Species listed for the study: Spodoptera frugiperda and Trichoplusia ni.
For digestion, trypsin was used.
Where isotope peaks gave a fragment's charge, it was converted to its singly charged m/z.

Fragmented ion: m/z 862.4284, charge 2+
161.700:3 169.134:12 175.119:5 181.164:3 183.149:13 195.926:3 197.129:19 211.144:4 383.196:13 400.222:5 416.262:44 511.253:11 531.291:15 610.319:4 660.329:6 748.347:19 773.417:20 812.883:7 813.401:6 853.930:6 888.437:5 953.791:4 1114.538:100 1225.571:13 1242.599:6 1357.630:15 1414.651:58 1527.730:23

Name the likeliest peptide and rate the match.
VPIGDQPEDIEN(deam)QIR (confidence 0.90); alternatively VPIGDQPEDIENQ(deam)IR (confidence 0.05)
Positional isomers that this scan does not fully resolve.

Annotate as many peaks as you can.
1114.538 y9, 1414.651 y12, 416.262 y3, 1527.730 y13, 773.417 y6, 197.129 b2, 531.291 y4, 1357.630 y11, 183.149 internal PI-CO, 1225.571 y10-NH3, 383.196 internal PIGD, 169.134 a2, 511.253 internal PIGDQ, 1242.599 y10, 660.329 y5, 175.119 y1, 888.437 y7, 610.319 b6, 211.144 internal PI

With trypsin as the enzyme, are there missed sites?
No site was missed.